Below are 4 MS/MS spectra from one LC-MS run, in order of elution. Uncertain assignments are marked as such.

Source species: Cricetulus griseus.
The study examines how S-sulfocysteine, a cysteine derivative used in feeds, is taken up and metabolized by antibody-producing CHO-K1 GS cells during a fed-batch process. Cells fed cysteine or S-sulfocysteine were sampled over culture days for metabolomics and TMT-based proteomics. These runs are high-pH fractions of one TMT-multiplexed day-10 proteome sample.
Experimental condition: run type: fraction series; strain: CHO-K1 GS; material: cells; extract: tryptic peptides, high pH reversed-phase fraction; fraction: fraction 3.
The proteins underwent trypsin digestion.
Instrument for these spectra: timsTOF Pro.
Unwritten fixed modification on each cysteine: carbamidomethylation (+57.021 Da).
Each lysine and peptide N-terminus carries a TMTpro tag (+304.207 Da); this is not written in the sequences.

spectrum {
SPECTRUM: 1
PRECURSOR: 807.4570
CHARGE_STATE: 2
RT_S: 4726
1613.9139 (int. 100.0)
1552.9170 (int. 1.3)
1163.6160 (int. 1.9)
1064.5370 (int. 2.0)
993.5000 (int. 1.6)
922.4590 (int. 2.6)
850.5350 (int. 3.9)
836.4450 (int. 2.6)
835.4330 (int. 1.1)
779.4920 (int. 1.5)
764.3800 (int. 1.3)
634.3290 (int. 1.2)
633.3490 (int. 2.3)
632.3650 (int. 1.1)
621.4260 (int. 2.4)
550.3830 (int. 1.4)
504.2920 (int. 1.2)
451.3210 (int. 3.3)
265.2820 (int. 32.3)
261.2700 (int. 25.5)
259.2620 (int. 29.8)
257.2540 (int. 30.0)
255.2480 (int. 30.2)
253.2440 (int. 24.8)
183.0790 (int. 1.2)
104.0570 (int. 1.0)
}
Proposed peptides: {"AQEMASAAVK": "90%"}
PTMs: only the fixed ones; Cleavages seen: 7 of 9
Peaks accounted for: 451.3210 y1, 550.3830 y2, 621.4260 y3, 633.3490 b3, 764.3800 b4, 779.4920 y5, 835.4330 b5, 850.5350 y6, 922.4590 b6, 993.5000 b7, 1064.5370 b8, 1163.6160 b9, 1613.9139 precursor

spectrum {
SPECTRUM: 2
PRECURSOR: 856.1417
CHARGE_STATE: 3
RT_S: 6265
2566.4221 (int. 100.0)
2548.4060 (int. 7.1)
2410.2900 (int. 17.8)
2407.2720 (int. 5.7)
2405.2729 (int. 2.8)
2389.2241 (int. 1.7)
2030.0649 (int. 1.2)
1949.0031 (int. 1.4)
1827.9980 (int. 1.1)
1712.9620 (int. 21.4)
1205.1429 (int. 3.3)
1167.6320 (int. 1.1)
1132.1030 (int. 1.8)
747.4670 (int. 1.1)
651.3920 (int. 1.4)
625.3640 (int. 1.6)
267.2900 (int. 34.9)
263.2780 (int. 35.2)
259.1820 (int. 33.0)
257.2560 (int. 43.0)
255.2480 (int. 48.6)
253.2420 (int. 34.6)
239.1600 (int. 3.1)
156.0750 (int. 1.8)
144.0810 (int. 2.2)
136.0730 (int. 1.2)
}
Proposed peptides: {"LSLQFEEDKENSSK": "60%"}
Peaks accounted for: 1827.9980 b10, 1949.0031 y11, 2566.4221 precursor

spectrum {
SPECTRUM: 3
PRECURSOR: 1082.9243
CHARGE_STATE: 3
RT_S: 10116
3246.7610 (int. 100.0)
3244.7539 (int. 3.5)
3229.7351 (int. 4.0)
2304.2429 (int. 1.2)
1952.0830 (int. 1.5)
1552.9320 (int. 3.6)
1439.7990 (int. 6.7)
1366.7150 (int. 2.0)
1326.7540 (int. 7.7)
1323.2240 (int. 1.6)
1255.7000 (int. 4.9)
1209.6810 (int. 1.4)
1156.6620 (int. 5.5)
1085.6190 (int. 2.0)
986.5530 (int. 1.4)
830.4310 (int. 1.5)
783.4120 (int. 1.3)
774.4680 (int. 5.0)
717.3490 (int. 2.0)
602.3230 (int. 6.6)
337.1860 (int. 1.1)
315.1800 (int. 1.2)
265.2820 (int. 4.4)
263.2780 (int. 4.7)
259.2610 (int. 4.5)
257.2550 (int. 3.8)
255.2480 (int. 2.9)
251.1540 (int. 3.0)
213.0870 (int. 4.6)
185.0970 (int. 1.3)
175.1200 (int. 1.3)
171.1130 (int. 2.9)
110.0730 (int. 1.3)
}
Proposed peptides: {"DLLQPDVAVALLEAQAGTGHIIDPATSAR": "99%"}
PTMs: only the fixed ones; Cleavages seen: 15 of 28
Peaks accounted for: 110.0730 H immonium, 175.1200 y1, 315.1800 y3-H2O, 602.3230 y6, 717.3490 y7, 774.4680 b4, 783.4120 y16 2+, 830.4310 y8, 986.5530 b6, 1085.6190 b7, 1156.6620 b8, 1255.7000 b9, 1323.2240 b23 2+, 1326.7540 b10, 1366.7150 y14, 1552.9320 b12, 1952.0830 b16, 2304.2429 b20, 3246.7610 precursor

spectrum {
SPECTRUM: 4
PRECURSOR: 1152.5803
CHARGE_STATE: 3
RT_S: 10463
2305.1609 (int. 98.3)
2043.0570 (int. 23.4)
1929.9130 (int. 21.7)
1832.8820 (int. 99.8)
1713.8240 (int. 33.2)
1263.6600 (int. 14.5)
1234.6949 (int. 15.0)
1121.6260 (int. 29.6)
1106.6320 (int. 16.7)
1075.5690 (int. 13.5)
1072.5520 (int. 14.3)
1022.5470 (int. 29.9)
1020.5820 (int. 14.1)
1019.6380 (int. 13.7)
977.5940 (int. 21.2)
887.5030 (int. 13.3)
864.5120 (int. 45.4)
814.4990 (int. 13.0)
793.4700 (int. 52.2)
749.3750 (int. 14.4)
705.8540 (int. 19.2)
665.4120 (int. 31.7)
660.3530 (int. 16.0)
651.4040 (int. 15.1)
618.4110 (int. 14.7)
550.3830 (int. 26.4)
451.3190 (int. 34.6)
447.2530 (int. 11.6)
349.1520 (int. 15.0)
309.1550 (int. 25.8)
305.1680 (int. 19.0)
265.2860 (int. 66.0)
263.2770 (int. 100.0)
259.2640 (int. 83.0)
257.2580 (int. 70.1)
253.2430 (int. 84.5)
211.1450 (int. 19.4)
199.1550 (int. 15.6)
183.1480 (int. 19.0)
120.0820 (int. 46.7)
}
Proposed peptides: {"AFADALEVIPMALSENSGM(ox)NPIQTMTEVR": "20%", "AFADALEVIPMALSENSGMNPIQTM(ox)TEVR": "20%", "AFADALEVIPM(ox)ALSENSGMNPIQTMTEVR": "15%"}
The fragments leave the site open.
Peaks accounted for, taking the likeliest candidate: 120.0820 F immonium, 309.1550 y5-H2O 2+, 1022.5470 b7, 1121.6260 b8, 1234.6949 b9